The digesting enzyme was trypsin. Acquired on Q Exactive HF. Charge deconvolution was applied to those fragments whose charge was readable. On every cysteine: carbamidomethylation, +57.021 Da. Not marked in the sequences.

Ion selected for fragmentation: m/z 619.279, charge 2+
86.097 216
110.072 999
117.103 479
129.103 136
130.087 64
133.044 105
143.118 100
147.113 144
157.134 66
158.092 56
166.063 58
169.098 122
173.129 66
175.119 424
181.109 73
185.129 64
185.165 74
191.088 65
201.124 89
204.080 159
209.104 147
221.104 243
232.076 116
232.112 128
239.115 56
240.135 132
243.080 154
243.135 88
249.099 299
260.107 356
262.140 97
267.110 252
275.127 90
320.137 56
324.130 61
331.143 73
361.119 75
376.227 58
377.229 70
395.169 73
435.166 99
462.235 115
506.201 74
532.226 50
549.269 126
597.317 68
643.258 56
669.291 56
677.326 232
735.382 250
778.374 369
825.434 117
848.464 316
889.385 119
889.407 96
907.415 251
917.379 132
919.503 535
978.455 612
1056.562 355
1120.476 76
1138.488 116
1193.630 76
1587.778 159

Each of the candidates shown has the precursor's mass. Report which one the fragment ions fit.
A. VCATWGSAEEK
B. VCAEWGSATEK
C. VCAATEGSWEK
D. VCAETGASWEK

D - VCAETGASWEK.

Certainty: very strong, 99%
Ions assigned: 147.113 -> y1+, 462.235 -> y3+, 549.269 -> y4+, 677.326 -> y6+, 778.374 -> y7+, 907.415 -> y8+, 978.455 -> y9+, 1138.488 -> y10+, 260.107 -> b2+, 331.143 -> b3+, 129.103 -> y1-H2O+, 130.087 -> y1-NH3+, 889.407 -> y8-H2O+, 1120.476 -> y10-H2O+, 232.112 -> a2+, 361.119 -> internal CAE, 133.044 -> imm. C(cam)